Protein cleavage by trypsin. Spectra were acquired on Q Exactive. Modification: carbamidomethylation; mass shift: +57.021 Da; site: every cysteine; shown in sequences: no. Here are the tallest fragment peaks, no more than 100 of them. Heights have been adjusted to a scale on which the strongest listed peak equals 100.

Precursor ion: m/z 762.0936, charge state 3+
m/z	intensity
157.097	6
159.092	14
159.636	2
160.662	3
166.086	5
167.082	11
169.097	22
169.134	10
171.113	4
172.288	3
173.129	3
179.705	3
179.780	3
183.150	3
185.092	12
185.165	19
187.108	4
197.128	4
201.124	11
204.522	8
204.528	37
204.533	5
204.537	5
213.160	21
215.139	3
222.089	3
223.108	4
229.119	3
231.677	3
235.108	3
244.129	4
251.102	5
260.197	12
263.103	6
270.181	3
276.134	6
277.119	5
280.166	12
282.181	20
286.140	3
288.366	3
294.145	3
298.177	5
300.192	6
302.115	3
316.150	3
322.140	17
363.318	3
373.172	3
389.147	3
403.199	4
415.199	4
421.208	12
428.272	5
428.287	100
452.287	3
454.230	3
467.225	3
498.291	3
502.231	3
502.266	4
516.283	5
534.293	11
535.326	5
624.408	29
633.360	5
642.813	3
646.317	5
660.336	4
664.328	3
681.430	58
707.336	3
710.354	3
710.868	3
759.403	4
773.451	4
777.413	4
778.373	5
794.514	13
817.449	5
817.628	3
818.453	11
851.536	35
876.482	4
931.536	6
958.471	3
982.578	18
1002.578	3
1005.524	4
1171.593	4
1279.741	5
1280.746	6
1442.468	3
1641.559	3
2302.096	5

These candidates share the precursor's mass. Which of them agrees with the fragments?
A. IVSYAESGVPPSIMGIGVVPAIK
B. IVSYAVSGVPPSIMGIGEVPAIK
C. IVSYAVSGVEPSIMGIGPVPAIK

IVSYAVSGVEPSIMGIGPVPAIK, choice C.

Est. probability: 0.99
Fragment annotation:
mz,ion
157.097,internal GV
167.082,internal PS-H2O
169.097,internal PA
169.134,internal PV-CO
171.113,internal AV
173.129,internal SI-CO
185.092,internal PS
185.165,a2
187.108,internal VS
197.128,internal PV
201.124,internal SI
213.160,b2
223.108,internal SY-CO
229.119,internal VE
235.108,internal YA
244.129,internal VSG
251.102,internal SY
260.197,y2
280.166,internal PSI-H2O
282.181,b3-H2O
286.140,internal GVE
298.177,internal PSI
300.192,b3
322.140,internal SYA
373.172,internal SGVE
421.208,internal VSYA
428.287,y4
516.283,b5-H2O
534.293,b5
624.408,y6
633.360,b6
681.430,y7
759.403,b8-H2O
777.413,b8
794.514,y8
817.449,y17-H2O^2
851.536,y9
876.482,b9
982.578,y10
1005.524,b10
1171.593,b12-H2O
1279.741,y13
1280.746,y13 isotope